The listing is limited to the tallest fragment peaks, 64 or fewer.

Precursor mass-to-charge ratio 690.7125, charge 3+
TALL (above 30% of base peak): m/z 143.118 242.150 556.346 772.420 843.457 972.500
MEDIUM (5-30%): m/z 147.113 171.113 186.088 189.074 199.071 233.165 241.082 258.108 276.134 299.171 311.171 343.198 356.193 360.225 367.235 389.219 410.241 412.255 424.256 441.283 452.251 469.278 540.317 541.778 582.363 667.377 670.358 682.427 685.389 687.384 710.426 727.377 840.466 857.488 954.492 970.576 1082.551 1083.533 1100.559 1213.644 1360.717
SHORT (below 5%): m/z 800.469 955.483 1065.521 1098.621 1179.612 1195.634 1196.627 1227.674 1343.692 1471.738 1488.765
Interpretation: GIQGLLQFIQEASEPVNVK
Assignment confidence: 99%
Molecular formula: C93H152N24O29
Theoretical neutral mass: 2069.1157 Da
Matched intensity: 87%
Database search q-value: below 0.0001
From protein: Exonuclease 1 (Exo1, Q9QZ11)
Species: Mus musculus
Precursor neutral mass: 2069.116 Da
Order not fixed by the main ion series: G1-I2, P15-V16, N17-V18
Peak annotations: a2 at 143.118, y1 at 147.113, b2 at 171.113, int QG at 186.088, int IQ at 242.150, int QE at 258.108, int QF at 276.134, b3 at 299.171, int PVN at 311.171, y6^2 at 343.198, b4 at 356.193, y3 at 360.225, int LQF at 389.219, int PVNV at 410.241, int IQGL at 412.255, y4-H2O at 441.283, b5-NH3 at 452.251, b5 at 469.278, y10-H2O^2 at 541.778, y5 at 556.346, b6 at 582.363, y6-H2O at 667.377, a7 at 682.427, y6 at 685.389, b7 at 710.426, y7 at 772.420, b8-NH3 at 840.466, y8 at 843.457, b8 at 857.488, y9-H2O at 954.492, b9 at 970.576, y9 at 972.500, y10-H2O at 1082.551, y10-NH3 at 1083.533, y10 at 1100.559, y11-H2O at 1195.634, y11-NH3 at 1196.627, y11 at 1213.644, b11 at 1227.674, y12-NH3 at 1343.692, y12 at 1360.717, y13-NH3 at 1471.738, y13 at 1488.765

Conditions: Species of origin: Mus musculus. Recorded for this sample: material: nuclear extract; extract: GFP-trap immunoprecipitate. The digestion used trypsin. Fragmentation: HCD; instrument: Q Exactive HF-X.